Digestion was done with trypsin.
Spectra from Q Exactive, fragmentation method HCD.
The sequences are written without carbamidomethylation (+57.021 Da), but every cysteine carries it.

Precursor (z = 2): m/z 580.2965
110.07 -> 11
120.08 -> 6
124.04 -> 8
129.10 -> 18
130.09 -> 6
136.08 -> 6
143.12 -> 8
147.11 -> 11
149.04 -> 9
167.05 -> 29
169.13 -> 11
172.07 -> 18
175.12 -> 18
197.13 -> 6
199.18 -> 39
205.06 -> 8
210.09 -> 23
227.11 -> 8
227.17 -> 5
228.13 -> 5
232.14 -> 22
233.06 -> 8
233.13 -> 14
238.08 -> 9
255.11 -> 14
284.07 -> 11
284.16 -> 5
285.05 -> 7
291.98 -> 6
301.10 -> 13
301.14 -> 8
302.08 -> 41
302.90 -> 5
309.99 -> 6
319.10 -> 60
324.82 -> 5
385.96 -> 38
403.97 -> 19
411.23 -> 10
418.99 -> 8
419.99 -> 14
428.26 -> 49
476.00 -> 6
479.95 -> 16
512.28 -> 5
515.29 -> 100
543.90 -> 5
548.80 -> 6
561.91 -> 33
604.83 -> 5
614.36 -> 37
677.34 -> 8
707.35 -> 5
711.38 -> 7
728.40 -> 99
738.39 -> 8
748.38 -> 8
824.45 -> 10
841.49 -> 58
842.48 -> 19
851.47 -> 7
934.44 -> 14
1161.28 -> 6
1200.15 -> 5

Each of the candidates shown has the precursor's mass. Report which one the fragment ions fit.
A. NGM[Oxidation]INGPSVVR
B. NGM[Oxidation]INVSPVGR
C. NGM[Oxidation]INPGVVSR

(B)
Matches (b and y ions) = 6 for A, 9 for B and 6 for C.

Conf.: firm, 99%
Peak annotations: int(PV-CO) = 169.13, b(2) = 172.07, y(1) = 175.12, int(PV) = 197.13, int(GM[Oxidation]) = 205.06, int(IN) = 228.13, y(2) = 232.14, b(3)-CH4SO = 255.11, int(VSP) = 284.16, b(3)-H2O = 301.10, b(3)-NH3 = 302.08, b(3) = 319.10, y(4)-NH3 = 411.23, y(4) = 428.26, y(5) = 515.29, y(6) = 614.36, y(7)-NH3 = 711.38, y(7) = 728.40, y(8) = 841.49